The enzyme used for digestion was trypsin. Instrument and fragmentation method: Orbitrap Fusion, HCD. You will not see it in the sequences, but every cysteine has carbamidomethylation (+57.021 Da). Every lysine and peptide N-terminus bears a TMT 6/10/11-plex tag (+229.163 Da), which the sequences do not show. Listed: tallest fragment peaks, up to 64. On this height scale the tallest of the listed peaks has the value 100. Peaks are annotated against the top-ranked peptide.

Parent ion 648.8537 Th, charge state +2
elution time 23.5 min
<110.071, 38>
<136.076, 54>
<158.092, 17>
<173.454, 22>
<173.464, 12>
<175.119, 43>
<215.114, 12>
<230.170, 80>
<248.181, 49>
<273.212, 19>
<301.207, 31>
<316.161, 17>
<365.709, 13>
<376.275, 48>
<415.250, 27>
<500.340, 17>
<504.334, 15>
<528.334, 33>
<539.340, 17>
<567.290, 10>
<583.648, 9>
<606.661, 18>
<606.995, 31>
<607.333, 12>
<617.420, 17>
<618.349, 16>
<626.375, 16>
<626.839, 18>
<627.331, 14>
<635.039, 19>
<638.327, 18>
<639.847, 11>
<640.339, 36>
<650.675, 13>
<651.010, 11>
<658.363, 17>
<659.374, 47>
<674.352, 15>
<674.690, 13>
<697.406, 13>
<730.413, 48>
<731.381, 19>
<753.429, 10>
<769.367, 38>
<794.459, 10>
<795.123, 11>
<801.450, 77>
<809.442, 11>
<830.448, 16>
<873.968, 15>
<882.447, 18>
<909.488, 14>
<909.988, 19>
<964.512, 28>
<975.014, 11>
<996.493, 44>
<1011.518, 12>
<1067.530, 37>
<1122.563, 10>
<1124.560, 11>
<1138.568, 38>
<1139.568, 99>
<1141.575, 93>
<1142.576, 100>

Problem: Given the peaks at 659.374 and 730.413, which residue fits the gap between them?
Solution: Observed difference: 71.039. Matching residue: alanine (A). Residue mass: 71.037.

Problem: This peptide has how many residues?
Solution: The peptide has 10 residues.

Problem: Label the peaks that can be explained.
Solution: 136.08: imm Y | 158.09: y1-NH3 | 175.12: y1 | 215.11: y2-NH3 | 230.17: intact tag | 273.21: a1 | 301.21: b1 | 316.16: y3-NH3 | 415.25: b2 | 500.34: a3 | 528.33: b3 | 567.29: y5 | 638.33: y6 | 639.85: prec-H2O²⁺ | 640.34: prec-NH3²⁺ | 659.37: b4 | 730.41: b5 | 769.37: y7 | 801.45: b6 | 882.45: y8 | 964.51: b7 | 996.49: y9

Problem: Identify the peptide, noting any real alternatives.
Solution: ANLMAAYTGR, probability 99%

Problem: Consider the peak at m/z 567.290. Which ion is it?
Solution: The identity of the m/z 567.290 peak is y5: the last 5 residues (AYTGR), charge 1+.

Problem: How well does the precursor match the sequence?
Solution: Calculated m/z 648.8502 implies an error of +5.4 ppm.